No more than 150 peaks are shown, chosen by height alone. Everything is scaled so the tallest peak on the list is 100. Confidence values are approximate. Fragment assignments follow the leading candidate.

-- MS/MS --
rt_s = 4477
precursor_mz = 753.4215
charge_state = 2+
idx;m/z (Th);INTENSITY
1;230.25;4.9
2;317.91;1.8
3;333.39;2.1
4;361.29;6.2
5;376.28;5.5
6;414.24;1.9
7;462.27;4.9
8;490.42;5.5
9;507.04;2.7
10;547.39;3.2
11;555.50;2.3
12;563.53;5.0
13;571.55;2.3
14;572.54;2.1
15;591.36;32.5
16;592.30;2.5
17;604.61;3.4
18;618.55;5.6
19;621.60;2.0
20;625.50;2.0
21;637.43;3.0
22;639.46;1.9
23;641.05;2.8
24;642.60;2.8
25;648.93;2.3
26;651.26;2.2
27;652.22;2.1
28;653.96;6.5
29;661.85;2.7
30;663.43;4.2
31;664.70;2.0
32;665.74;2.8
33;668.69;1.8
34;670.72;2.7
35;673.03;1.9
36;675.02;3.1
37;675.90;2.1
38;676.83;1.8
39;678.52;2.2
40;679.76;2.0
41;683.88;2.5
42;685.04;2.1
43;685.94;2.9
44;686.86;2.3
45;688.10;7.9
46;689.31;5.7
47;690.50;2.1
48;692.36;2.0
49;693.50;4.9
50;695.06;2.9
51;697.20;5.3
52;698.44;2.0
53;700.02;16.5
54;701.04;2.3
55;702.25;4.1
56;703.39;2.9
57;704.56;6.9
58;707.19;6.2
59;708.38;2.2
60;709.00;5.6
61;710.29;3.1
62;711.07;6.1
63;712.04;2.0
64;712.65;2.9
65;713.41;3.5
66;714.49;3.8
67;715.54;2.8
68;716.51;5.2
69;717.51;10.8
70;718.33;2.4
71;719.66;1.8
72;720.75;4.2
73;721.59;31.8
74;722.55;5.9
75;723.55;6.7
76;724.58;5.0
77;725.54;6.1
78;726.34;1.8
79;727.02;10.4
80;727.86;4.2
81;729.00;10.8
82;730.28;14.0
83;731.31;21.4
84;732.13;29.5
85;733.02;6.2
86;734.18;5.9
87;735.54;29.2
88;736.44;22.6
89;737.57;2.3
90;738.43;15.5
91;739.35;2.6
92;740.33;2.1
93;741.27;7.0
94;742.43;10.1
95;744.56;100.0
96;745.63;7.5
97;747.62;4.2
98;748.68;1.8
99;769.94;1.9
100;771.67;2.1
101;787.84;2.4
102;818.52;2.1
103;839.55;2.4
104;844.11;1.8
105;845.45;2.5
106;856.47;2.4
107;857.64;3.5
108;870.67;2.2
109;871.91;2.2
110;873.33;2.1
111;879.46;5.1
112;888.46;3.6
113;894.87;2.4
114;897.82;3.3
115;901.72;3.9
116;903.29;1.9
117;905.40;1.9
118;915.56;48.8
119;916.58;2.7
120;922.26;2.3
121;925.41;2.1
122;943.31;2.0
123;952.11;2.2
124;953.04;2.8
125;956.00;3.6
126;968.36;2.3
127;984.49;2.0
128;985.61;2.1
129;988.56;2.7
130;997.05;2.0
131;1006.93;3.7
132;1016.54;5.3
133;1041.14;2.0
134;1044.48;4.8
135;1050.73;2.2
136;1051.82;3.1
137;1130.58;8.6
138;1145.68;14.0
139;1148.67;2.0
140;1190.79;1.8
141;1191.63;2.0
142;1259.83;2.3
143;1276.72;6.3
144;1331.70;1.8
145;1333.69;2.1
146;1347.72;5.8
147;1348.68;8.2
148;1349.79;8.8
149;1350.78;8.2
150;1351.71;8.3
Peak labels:
y1 +K(tmt) 376.28
y2 +N 490.42
y4 +LQ 731.31
y5 +S 818.52
y6 +P 915.56
y8 +TE 1145.68
b1 +(tmt)-M 361.29
b2 +T 462.27
b3 +E 591.36
b6 +PSL 888.46
b7 +Q 1016.54
b8 +N 1130.58
y4-NH3 714.49
prec-H2O²⁺ 744.56
b3 isotope 592.30
y6 isotope 916.58
Rank 1: (tmt)-MTEPSLQNK(tmt)
Estimated confidence: almost certain
Mods: a TMT 6/10/11-plex tag on the N-terminus and a TMT 6/10/11-plex tag on K9; Elemental formula: C59[13C]8H114N14[15N]2O20S; Calculated mass: 1504.8325 Da; Precursor error: -2.7 ppm; Explained intensity: 30%; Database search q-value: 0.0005; Order not shown by the fragments: none

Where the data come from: The sample comes from Homo sapiens. The digest was prepared with trypsin. How were the spectra acquired? On Orbitrap Fusion Lumos, using CID. Fragments were measured at unit resolution, so match them within 0.5 m/z.